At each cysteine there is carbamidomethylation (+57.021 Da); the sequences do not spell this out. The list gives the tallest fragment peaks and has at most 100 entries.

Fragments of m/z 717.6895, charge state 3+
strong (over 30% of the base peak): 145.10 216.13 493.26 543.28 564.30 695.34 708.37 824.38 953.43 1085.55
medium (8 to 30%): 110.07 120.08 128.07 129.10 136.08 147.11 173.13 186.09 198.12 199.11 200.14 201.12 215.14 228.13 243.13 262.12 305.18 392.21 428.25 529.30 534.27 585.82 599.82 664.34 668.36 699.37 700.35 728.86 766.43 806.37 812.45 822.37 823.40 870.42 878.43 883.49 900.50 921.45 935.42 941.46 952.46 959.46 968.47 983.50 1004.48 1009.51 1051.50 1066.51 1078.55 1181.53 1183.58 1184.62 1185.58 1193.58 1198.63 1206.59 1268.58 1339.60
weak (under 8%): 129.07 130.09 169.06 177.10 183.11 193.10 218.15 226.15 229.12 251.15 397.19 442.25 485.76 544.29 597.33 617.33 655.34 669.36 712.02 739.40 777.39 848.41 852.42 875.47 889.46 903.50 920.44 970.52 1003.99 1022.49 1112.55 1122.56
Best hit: no peptide assigned
Measured neutral mass: 2150.047 Da

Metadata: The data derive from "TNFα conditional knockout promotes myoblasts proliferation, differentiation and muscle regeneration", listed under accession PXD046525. The material is from Mus musculus. The study asks how loss of TNFα in muscle affects myoblast differentiation and which proteins in the TNFα pathway change. Primary myoblasts from floxed control and TNFα conditional knockout mice were differentiated for 2 days, and their nuclear and cytoplasmic proteins were profiled separately. Experimental condition: material: primary myoblasts; genotype: floxed control (Tnf flox); time: 2 days differentiation; extract: nuclear protein fraction. Protease for the digest: trypsin. MS instrument: Orbitrap Exploris 480 | fragmentation: HCD.